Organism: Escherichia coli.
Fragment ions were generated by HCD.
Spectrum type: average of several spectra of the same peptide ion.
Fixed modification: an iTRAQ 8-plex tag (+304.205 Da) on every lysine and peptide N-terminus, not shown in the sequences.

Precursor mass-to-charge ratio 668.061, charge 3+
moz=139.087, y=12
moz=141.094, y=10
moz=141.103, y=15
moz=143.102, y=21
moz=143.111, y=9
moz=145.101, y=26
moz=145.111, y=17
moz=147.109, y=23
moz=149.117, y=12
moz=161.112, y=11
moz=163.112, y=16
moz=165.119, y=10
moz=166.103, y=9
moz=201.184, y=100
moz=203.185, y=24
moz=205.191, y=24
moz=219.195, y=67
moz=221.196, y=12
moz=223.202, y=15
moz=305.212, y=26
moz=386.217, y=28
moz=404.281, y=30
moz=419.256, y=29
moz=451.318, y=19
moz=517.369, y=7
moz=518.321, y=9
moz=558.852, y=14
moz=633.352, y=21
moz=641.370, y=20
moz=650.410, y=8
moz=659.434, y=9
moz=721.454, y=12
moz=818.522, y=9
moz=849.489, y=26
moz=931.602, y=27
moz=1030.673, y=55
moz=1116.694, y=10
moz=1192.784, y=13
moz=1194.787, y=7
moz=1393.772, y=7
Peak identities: 451.318 [y1], 650.410 [y3], 721.454 [y4], 419.256 [b1], 518.321 [b2], 633.352 [b3], 641.370 [b6^2], 305.212 [cleaved tag]
Sequences that fit: {"NVDKTDAAQK": 0.90}
Elemental formula: C65[13C]21H148N23[15N]3O27; Calculated mass: 2001.1623 Da; Intensity explained: 18%; Source protein: Chaperone SurA (surA, P0ABZ6); Taxon: Escherichia coli; Residues the ladder does not order: K4-D6, A8-Q9